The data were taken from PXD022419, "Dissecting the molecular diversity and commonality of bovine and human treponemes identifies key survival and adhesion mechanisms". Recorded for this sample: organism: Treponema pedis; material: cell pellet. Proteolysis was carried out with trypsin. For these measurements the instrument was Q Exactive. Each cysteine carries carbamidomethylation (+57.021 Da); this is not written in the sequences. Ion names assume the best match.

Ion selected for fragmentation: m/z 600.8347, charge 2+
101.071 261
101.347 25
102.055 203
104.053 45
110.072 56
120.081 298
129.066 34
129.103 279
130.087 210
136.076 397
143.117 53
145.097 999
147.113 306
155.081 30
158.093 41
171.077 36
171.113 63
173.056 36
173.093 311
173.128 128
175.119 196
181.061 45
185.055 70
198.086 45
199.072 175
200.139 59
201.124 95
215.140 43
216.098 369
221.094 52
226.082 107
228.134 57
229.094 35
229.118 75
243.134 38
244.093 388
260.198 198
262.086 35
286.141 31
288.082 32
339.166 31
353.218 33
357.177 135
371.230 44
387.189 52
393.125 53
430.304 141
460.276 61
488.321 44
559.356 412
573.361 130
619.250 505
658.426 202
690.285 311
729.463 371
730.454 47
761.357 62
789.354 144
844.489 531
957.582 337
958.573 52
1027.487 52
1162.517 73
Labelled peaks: 175.119 -> y1 +R, 488.321 -> y4 +LSI, 559.356 -> y5 +A, 658.426 -> y6 +V, 729.463 -> y7 +A, 844.489 -> y8 +D, 957.582 -> y9 +L, 244.093 -> b2 +NE, 357.177 -> b3 +L, 158.093 -> y1-17, 226.082 -> b2-18, 339.166 -> b3-18, 216.098 -> a2, 286.141 -> internal-DAV, 371.230 -> internal-VALS, 102.055 -> E immonium
Top hit: NELDAVALSIR (prob. 99%)
Chemical formula: C51H89N15O18 | Mass error: +3.2 ppm | Intensity explained: 35% | Source protein: Transketolase (tkt, S6A4J8) | Location: 36-46 | Neutral mass: 1199.655 Da | Order not fixed by the main ion series: N1-E2, L8-I10